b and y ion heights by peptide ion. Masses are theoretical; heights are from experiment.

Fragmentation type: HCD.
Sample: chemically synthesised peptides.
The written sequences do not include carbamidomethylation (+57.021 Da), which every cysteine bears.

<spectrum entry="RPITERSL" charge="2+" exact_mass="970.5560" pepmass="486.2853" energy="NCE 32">
<mz_values>132.10 219.13 254.16 367.25 375.24 377.22 408.23 420.74 468.29 504.28 597.34 605.33 718.41 815.46</mz_values>
<intensity_values>15 16 8 9 17 39 19 19 6 4 29 23 19 100</intensity_values>
<label>"y1" "y2" "b2" "b3" "y3" "b6(2+)" "y7(2+)" "b7(2+)" "b4" "y4" "b5" "y5" "y6" "y7"</label>
</spectrum>

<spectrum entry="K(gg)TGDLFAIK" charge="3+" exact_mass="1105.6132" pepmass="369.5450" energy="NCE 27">
<mz_values>147.11 239.65 260.20 296.20 331.23 344.19 401.21 478.30 516.24 591.39 629.33 706.41 763.43 776.39</mz_values>
<intensity_values>66 13 39 5 78 11 8 100 57 25 38 18 21 5</intensity_values>
<label>"y1" "y4(2+)" "y2" "y5(2+)" "y3" "b2" "b3" "y4" "b4" "y5" "b5" "y6" "y7" "b6"</label>
</spectrum>

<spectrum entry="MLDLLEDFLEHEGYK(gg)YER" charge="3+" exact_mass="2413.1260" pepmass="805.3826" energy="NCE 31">
<mz_values>175.12 245.13 304.16 360.16 467.22 473.24 586.33 598.28 662.80 709.36 719.34 792.88 850.39 872.43 914.91 929.45 971.45 977.46 1027.99 1058.49 1085.51 1142.05 1195.55 1324.59 1437.68 1584.74 1699.77</mz_values>
<intensity_values>5 24 2 51 5 11 2 8 4 4 7 19 24 3 62 17 71 1 32 14 100 21 15 10 4 1 1</intensity_values>
<label>"y1" "b2" "y2" "b3" "y3" "b4" "b5" "y8(2+)" "y9(2+)" "y4" "y10(2+)" "y11(2+)" "y12(2+)" "y5" "y13(2+)" "y6" "y14(2+)" "b8" "y15(2+)" "y7" "y16(2+)" "y17(2+)" "y8" "y9" "y10" "y11" "y12"</label>
</spectrum>

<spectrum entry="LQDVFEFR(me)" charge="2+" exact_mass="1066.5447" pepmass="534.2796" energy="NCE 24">
<mz_values>189.13 242.15 336.20 357.18 456.25 465.25 477.74 612.31 711.38 826.41 954.47</mz_values>
<intensity_values>2 42 7 17 5 7 11 30 14 100 5</intensity_values>
<label>"y1" "b2" "y2" "b3" "b4" "y3" "y7(2+)" "y4" "y5" "y6" "y7"</label>
</spectrum>